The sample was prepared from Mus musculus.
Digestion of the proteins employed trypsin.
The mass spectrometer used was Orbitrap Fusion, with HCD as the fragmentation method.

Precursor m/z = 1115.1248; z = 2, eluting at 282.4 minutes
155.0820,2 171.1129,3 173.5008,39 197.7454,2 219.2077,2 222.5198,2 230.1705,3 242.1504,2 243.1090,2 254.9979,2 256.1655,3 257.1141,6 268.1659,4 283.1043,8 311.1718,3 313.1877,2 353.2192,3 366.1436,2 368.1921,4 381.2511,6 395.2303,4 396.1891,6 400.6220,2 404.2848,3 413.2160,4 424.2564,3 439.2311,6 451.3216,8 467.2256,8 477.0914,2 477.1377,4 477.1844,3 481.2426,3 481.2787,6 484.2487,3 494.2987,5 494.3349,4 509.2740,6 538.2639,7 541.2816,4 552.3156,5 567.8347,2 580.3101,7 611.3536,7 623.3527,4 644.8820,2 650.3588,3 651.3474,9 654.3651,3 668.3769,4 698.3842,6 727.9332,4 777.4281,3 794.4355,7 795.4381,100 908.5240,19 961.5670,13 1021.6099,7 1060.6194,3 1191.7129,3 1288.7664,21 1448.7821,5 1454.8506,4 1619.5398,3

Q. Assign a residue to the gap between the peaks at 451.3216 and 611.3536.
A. The separation is 160.0320, consistent with cysteine (C) with carbamidomethylation at residue mass 160.0306.

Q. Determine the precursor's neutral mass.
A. Mass (neutral) 2228.235 Da, computed as (m/z − 1.00728) × 2.

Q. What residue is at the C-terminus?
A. Lysine, written K.

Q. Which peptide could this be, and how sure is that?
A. LGNAGIAALC(+57.02)PGLLLPSC(+57.02)K(+304.21) [98%]

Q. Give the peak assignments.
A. 155.0820 -> internal PG | 171.1129 -> b(2) | 242.1504 -> internal AGI | 243.1090 -> internal GNA | 256.1655 -> internal IAA | 268.1659 -> internal PGL | 313.1877 -> internal AGIA | 381.2511 -> internal PGLL | 396.1891 -> b(5)-17 | 413.2160 -> b(5) | 451.3216 -> y(1) | 494.3349 -> internal PGLLL | 509.2740 -> b(6)-17 | 580.3101 -> b(7)-17 | 611.3536 -> y(2) | 644.8820 -> y(9)(2+) | 650.3588 -> b(8)-18 | 651.3474 -> b(8)-17 | 668.3769 -> b(8) | 698.3842 -> y(3) | 777.4281 -> y(4)-18 | 795.4381 -> y(4) | 908.5240 -> y(5) | 1021.6099 -> y(6) | 1191.7129 -> y(8) | 1288.7664 -> y(9)

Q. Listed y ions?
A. y1, y2, y3, y4, y5, y6, y8 and y9.

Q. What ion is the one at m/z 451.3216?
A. m/z 451.3216 is assigned as y(1), that is, the last residue (K), charge 1+.

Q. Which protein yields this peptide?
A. Ribonuclease inhibitor (Rnh1, Q91VI7), residues 234 to 252.